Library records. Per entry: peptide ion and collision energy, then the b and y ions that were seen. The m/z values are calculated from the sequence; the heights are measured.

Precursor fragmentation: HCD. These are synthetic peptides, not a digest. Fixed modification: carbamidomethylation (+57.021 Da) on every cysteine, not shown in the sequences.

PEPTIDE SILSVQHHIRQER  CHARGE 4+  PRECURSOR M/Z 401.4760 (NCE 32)
- Mz 175.1190 Int 160 (y1)
- Mz 201.1234 Int 220 (b2)
- Mz 294.6642 Int 20 (y4 2+)
- Mz 351.2063 Int 50 (y5 2+)
- Mz 383.2163 Int 20 (b7 2+)
- Mz 401.2395 Int 100 (b4)
- Mz 401.5549 Int 70 (y9 3+)
- Mz 419.7357 Int 200 (y6 2+)
- Mz 430.5656 Int 120 (y10 3+)
- Mz 432.2201 Int 30 (y3)
- Mz 468.2603 Int 70 (y11 3+)
- Mz 488.2652 Int 440 (y7 2+)
- Mz 508.2878 Int 10 (b9 2+)
- Mz 552.2945 Int 579 (y8 2+)
- Mz 588.3212 Int 20 (y4)
- Mz 601.8287 Int 440 (y9 2+)
- Mz 645.3447 Int 999 (y10 2+)
- Mz 701.8867 Int 20 (y11 2+)
- Mz 838.4642 Int 10 (y6)

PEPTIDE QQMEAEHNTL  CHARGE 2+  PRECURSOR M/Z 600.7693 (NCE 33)
- Mz 132.1019 Int 250 (y1)
- Mz 233.1496 Int 229 (y2)
- Mz 257.1244 Int 500 (b2)
- Mz 347.1925 Int 62 (y3)
- Mz 388.1649 Int 83 (b3)
- Mz 427.6767 Int 83 (b7 2+)
- Mz 484.2514 Int 937 (y4)
- Mz 517.2075 Int 312 (b4)
- Mz 535.2220 Int 250 (b9 2+)
- Mz 613.2940 Int 270 (y5)
- Mz 684.3311 Int 770 (y6)
- Mz 813.3737 Int 770 (y7)
- Mz 854.3461 Int 62 (b7)
- Mz 944.4142 Int 999 (y8)

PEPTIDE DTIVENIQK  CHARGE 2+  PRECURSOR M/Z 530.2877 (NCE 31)
- Mz 147.1128 Int 90 (y1)
- Mz 217.0819 Int 290 (b2)
- Mz 275.1714 Int 160 (y2)
- Mz 330.1660 Int 130 (b3)
- Mz 388.2554 Int 80 (y3)
- Mz 422.2504 Int 20 (y7 2+)
- Mz 429.2344 Int 30 (b4)
- Mz 502.2984 Int 170 (y4)
- Mz 631.3409 Int 549 (y5)
- Mz 730.4094 Int 999 (y6)
- Mz 785.4039 Int 10 (b7)
- Mz 843.4935 Int 340 (y7)

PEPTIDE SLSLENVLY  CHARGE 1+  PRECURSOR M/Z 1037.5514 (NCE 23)
- Mz 288.1554 Int 10 (b3)
- Mz 295.1652 Int 20 (y2)
- Mz 401.2395 Int 20 (b4)
- Mz 508.2766 Int 40 (y4)
- Mz 530.2820 Int 60 (b5)
- Mz 637.3192 Int 30 (y5)
- Mz 644.3250 Int 130 (b6)
- Mz 743.3934 Int 999 (b7)
- Mz 750.4033 Int 30 (y6)
- Mz 837.4352 Int 40 (y7)
- Mz 856.4775 Int 440 (b8)

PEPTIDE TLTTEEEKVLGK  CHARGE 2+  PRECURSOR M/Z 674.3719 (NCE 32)
- Mz 147.1128 Int 140 (y1)
- Mz 204.1343 Int 500 (y2)
- Mz 215.1390 Int 999 (b2)
- Mz 316.1867 Int 190 (b3)
- Mz 317.2183 Int 320 (y3)
- Mz 416.2867 Int 170 (y4)
- Mz 417.2344 Int 20 (b4)
- Mz 466.2584 Int 80 (y8 2+)
- Mz 516.7822 Int 230 (y9 2+)
- Mz 544.3817 Int 170 (y5)
- Mz 546.2770 Int 30 (b5)
- Mz 567.3060 Int 719 (y10 2+)
- Mz 572.8084 Int 20 (b10 2+)
- Mz 623.8481 Int 130 (y11 2+)
- Mz 673.4243 Int 180 (y6)
- Mz 675.3196 Int 30 (b6)
- Mz 802.4669 Int 310 (y7)
- Mz 804.3622 Int 30 (b7)
- Mz 931.5095 Int 390 (y8)
- Mz 1031.5255 Int 110 (b9)
- Mz 1032.5571 Int 460 (y9)
- Mz 1133.6049 Int 739 (y10)
- Mz 1144.6096 Int 70 (b10)
- Mz 1201.6311 Int 10 (b11)

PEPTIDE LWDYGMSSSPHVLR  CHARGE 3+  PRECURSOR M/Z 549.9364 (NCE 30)
- Mz 175.1190 Int 240 (y1)
- Mz 262.6688 Int 30 (y4 2+)
- Mz 288.2030 Int 250 (y2)
- Mz 300.1707 Int 360 (b2)
- Mz 311.1952 Int 120 (y5 2+)
- Mz 354.7112 Int 50 (y6 2+)
- Mz 387.2714 Int 110 (y3)
- Mz 415.1976 Int 220 (b3)
- Mz 441.7432 Int 220 (y8 2+)
- Mz 507.2635 Int 110 (y9 2+)
- Mz 524.3303 Int 50 (y4)
- Mz 535.7742 Int 460 (y10 2+)
- Mz 617.3058 Int 300 (y11 2+)
- Mz 621.3831 Int 659 (y5)
- Mz 674.8193 Int 340 (y12 2+)
- Mz 708.4152 Int 250 (y6)
- Mz 767.8590 Int 100 (y13 2+)
- Mz 795.4471 Int 480 (y7)
- Mz 882.4792 Int 999 (y8)
- Mz 1013.5197 Int 150 (y9)
- Mz 1070.5411 Int 360 (y10)

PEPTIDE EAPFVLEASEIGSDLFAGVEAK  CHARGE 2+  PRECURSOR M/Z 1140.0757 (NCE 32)
- Mz 147.1128 Int 140 (y1)
- Mz 201.0870 Int 130 (b2)
- Mz 218.1499 Int 210 (y2)
- Mz 298.1397 Int 80 (b3)
- Mz 347.1925 Int 220 (y3)
- Mz 445.2082 Int 270 (b4)
- Mz 446.2609 Int 70 (y4)
- Mz 503.2824 Int 519 (y5)
- Mz 544.2766 Int 370 (b5)
- Mz 574.3195 Int 500 (y6)
- Mz 657.3607 Int 340 (b6)
- Mz 721.3879 Int 310 (y7)
- Mz 786.4033 Int 110 (b7)
- Mz 834.4720 Int 300 (y8)
- Mz 857.4404 Int 150 (b8)
- Mz 949.4989 Int 160 (y9)
- Mz 1036.5310 Int 190 (y10)
- Mz 1093.5524 Int 999 (y11)
- Mz 1206.6365 Int 529 (y12)
- Mz 1335.6791 Int 350 (y13)
- Mz 1422.7111 Int 719 (y14)
- Mz 1493.7482 Int 739 (y15)
- Mz 1622.7908 Int 460 (y16)
- Mz 1735.8749 Int 480 (y17)

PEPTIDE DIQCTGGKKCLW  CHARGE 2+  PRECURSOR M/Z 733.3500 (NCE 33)
- Mz 205.0972 Int 481 (y1)
- Mz 229.1183 Int 999 (b2)
- Mz 318.1812 Int 370 (y2)
- Mz 357.1768 Int 851 (b3)
- Mz 475.2498 Int 74 (y8 2+)
- Mz 478.2119 Int 111 (y3)
- Mz 494.7477 Int 296 (b9 2+)
- Mz 555.2651 Int 259 (y9 2+)
- Mz 574.7630 Int 185 (b10 2+)
- Mz 606.3068 Int 296 (y4)
- Mz 619.2944 Int 444 (y10 2+)
- Mz 631.3050 Int 222 (b11 2+)
- Mz 675.8365 Int 148 (y11 2+)
- Mz 734.4018 Int 74 (y5)
- Mz 791.4233 Int 111 (y6)
- Mz 848.4447 Int 407 (y7)
- Mz 949.4924 Int 370 (y8)
- Mz 988.4880 Int 111 (b9)
- Mz 1109.5231 Int 407 (y9)
- Mz 1148.5187 Int 37 (b10)
- Mz 1237.5817 Int 37 (y10)

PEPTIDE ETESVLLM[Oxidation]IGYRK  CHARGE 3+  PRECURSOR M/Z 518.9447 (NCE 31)
- Mz 147.1128 Int 40 (y1)
- Mz 231.0975 Int 90 (b2)
- Mz 262.1530 Int 20 (y4 2+)
- Mz 303.2139 Int 30 (y2)
- Mz 318.6950 Int 30 (y5 2+)
- Mz 392.2127 Int 240 (y6 2+)
- Mz 448.7548 Int 529 (y7 2+)
- Mz 466.2773 Int 50 (y3)
- Mz 505.2968 Int 999 (y8 2+)
- Mz 523.2987 Int 430 (y4)
- Mz 554.8310 Int 350 (y9 2+)
- Mz 598.3470 Int 709 (y10 2+)
- Mz 636.3828 Int 360 (y5)
- Mz 662.8683 Int 310 (y11 2+)
- Mz 713.3922 Int 70 (y12 2+)
- Mz 783.4182 Int 310 (y6)
- Mz 896.5023 Int 200 (y7)
- Mz 1009.5863 Int 90 (y8)

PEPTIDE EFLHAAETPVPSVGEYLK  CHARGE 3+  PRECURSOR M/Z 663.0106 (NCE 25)
- Mz 147.1128 Int 10 (y1)
- Mz 423.2602 Int 20 (y3)
- Mz 446.7424 Int 999 (y8 2+)
- Mz 450.2165 Int 60 (b8 2+)
- Mz 498.7429 Int 160 (b9 2+)
- Mz 527.2612 Int 10 (b4)
- Mz 544.8030 Int 40 (y10 2+)
- Mz 548.2771 Int 40 (b10 2+)
- Mz 598.2984 Int 30 (b5)
- Mz 609.3243 Int 70 (y5)
- Mz 669.3355 Int 30 (b6)
- Mz 708.3926 Int 60 (y6)
- Mz 795.4247 Int 90 (y7)
- Mz 798.3781 Int 70 (b7)
- Mz 864.4174 Int 10 (b16 2+)
- Mz 892.4775 Int 989 (y8)
- Mz 899.4258 Int 300 (b8)
- Mz 991.5459 Int 20 (y9)
- Mz 1088.5986 Int 30 (y10)
- Mz 1095.5470 Int 230 (b10)